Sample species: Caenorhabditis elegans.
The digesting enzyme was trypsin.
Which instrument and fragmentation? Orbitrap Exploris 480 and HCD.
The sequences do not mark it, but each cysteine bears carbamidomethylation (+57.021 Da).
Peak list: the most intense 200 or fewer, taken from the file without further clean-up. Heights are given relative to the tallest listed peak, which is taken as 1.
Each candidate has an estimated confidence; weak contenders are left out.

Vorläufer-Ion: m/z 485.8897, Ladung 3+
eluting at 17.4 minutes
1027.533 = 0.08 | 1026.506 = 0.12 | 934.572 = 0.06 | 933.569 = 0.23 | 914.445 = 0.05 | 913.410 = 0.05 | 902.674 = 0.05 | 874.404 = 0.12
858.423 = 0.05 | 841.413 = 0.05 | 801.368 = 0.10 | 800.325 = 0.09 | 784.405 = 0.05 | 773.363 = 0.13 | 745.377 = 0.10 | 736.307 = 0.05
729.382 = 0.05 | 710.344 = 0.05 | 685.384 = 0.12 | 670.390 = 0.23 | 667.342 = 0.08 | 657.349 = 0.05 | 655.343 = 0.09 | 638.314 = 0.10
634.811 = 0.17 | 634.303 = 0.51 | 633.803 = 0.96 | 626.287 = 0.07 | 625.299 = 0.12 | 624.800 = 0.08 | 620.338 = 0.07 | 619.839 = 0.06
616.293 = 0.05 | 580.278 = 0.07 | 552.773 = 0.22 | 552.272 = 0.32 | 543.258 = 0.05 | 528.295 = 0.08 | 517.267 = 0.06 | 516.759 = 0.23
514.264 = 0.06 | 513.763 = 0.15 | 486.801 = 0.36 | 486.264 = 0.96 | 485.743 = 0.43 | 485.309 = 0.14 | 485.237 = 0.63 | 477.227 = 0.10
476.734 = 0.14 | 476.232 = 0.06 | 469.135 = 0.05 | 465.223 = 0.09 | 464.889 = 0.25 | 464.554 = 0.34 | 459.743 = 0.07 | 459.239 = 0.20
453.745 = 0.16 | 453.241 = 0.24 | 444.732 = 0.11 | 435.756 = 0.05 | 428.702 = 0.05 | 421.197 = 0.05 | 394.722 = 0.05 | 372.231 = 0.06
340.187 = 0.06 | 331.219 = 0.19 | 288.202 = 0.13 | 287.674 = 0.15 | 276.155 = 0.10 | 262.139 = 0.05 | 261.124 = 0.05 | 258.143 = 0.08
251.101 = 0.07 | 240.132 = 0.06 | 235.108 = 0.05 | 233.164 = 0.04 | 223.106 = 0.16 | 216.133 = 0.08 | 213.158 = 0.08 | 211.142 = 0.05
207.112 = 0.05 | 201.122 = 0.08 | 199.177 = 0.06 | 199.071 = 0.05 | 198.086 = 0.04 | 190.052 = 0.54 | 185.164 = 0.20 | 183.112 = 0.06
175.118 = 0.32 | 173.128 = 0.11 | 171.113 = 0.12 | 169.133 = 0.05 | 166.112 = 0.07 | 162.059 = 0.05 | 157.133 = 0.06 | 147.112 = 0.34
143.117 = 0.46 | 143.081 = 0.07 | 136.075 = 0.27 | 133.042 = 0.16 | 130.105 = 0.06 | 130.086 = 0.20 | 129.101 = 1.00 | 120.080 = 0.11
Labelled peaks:
| m/z | ion |
|---|---|
| 175.12 | y1 +R |
| 331.22 | y2 +R |
| 166.11 | y2++ |
| 287.67 | y4++ +KD |
| 394.72 | y6++ +VD |
| 459.24 | y7++ +E |
| 516.76 | y8++ +D |
| 552.27 | y9++ +A |
| 633.80 | y10++ +Y |
| 190.05 | b1 +[Acetyl]-M[Oxidation] |
| 543.26 | y9-H2O++ |
| 624.80 | y10-H2O++ |
| 625.30 | y10-NH3++ |
| 162.06 | a1 |
| 464.55 | p-CH4SO+++ |
| 136.08 | immonium Y |
| 459.74 | y7++ iso1 |
| 464.89 | p-CH4SO+++ iso1 |
| 465.22 | p-CH4SO+++ iso2 |
| 552.77 | y9++ iso1 |
| 634.30 | y10++ iso1 |
ID: [Acetyl]-M[Oxidation]YADEVDKDRR
Reliability: firm, 99%
Mods: acetylation on the N-terminus and oxidation on M1; Backbone bonds with an ion: 8 of 10; Species: Caenorhabditis elegans; Precursor neutral mass: 1454.647 Da; Order not fixed by the main ion series: V6-D7, K8-D9